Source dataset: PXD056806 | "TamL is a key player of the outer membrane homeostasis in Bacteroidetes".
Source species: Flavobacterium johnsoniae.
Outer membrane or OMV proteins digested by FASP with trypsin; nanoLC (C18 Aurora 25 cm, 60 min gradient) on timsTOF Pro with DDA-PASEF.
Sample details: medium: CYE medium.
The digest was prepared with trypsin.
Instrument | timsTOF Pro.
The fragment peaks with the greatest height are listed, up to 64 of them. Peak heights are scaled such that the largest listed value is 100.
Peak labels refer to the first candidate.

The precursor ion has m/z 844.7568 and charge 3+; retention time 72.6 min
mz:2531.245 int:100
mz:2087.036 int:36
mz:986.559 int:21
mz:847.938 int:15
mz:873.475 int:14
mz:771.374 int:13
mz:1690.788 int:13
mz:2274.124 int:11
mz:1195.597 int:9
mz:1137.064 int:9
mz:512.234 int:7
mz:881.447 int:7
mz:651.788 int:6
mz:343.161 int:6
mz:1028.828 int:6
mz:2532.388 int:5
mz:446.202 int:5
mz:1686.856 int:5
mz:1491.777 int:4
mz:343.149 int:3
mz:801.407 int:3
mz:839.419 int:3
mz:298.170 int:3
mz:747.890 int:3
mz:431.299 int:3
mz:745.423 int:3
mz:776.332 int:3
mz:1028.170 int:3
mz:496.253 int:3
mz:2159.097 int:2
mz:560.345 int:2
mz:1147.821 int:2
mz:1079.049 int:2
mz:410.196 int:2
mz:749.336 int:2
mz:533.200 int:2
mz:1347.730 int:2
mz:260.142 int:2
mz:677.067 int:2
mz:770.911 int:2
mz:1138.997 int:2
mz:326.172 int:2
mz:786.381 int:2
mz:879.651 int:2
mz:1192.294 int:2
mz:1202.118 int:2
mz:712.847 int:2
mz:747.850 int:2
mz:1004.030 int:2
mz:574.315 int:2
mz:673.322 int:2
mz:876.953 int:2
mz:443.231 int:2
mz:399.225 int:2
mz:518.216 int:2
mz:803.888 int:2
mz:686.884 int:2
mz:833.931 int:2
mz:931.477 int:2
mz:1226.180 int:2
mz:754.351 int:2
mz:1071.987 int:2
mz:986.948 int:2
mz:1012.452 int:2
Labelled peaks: 2087.036 y19, 986.559 y9, 873.475 y8, 771.374 b7, 1137.064 y21 2+, 512.234 b10-NH3 2+, 881.447 y16 2+, 651.788 b12 2+, 446.202 b4, 431.299 y4, 745.423 y7, 560.345 y5, 260.142 b2, 326.172 int. PEV, 754.351 b7-NH3, 986.948 b18 2+
Leading candidate: MKDAPEVPGDFDMILQNAEGVKK (confidence 90%)
Modified residues: none | Formula: C110H178N28O36S2 | Precursor mass error: +3.4 ppm | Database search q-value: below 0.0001 | Observed mass: 2531.249 Da | Order taken from the database: M1-K2, D3-A4, P5-V7, P8-D12, M13-I14, N17-A18, G20-K23